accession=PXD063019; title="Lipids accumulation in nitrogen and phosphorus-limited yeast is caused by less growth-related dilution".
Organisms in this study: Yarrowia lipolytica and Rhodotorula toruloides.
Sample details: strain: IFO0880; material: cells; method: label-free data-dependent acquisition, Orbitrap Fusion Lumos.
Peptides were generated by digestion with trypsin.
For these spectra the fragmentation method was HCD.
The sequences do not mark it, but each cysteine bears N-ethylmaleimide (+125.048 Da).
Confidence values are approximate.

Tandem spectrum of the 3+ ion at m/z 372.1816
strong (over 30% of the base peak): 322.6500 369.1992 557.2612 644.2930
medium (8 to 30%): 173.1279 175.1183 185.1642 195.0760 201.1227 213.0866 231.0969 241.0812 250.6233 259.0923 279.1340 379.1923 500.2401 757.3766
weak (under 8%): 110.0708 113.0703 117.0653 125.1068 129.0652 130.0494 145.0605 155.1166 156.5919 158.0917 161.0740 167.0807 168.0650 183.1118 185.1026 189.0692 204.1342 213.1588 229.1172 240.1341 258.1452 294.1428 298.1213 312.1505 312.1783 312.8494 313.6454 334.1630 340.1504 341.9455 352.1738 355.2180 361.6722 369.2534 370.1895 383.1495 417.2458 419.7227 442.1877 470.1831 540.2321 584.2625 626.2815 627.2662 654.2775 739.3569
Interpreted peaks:
175.12: y1 +R
312.18: y2 +H
156.59: y2 2+
369.20: y3 +G
185.10: y3 2+
500.24: y4 +M
250.62: y4 2+
557.26: y5 +G
279.13: y5 2+
644.29: y6 +S
322.65: y6 2+
757.38: y7 +L
379.19: y7 2+
259.09: b2 +EE
158.09: y1-NH3
352.17: y3-NH3
540.23: y5-NH3
626.28: y6-H2O
627.27: y6-NH3
313.65: y6-H2O 2+
370.19: y7-H2O 2+
419.72: y8-H2O 2+
241.08: b2-H2O
340.15: b3-H2O
231.10: a2
117.07: int. SG-CO
145.06: int. SG
161.07: int. GM-CO
173.13: int. LS-CO
183.11: int. LS-H2O
185.16: int. VL-CO
189.07: int. GM
201.12: int. LS
213.16: int. VL
229.12: int. EV
240.13: int. LSG-H2O
258.15: int. LSG
383.15: int. GMGH
110.07: imm H
Peptide call: EEVLSGMGHR - 99%
Mods: none | Monoisotopic mass: 1113.5237 Da | Neutral mass: 1113.523 Da